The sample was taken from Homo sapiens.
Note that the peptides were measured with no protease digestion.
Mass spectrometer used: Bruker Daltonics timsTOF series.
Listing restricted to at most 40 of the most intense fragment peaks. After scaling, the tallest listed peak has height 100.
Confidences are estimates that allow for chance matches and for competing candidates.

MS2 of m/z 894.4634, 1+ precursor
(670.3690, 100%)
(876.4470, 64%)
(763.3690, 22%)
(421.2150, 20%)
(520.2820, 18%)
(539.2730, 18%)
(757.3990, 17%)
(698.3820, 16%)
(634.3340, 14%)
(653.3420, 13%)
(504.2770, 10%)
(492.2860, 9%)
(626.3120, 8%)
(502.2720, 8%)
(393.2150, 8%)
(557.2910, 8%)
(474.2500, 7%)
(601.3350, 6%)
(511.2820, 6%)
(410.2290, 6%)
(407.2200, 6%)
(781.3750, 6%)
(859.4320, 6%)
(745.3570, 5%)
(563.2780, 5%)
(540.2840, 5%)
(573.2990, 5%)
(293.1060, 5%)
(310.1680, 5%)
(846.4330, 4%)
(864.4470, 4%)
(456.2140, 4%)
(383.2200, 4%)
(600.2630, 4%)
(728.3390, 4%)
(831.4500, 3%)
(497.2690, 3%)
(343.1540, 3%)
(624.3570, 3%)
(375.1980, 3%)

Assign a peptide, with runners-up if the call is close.
HSPVVNEL
Chance of being right: 99%

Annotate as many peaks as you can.
343.15 internal-VNE | 383.22 internal-SPVV | 393.22 a4+ | 410.23 internal-PVVN | 421.22 b4+ | 474.25 y4+ | 492.29 a5+ | 502.27 b5-H2O+ | 520.28 b5+ | 539.27 internal-PVVNE | 540.28 internal-PVVNE isotope | 653.34 y6-NH3+ | 670.37 y6+ | 745.36 b7-H2O+ | 757.40 y7+ | 763.37 b7+ | 876.45 p-H2O+

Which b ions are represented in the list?
b4, b5 and b7.

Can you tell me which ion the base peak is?
m/z 670.3690 is y6+: the last 6 residues (PVVNEL), charge 1+.

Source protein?
Nucleolar protein 58 (NOP58, Q9Y2X3), residues 108 to 115.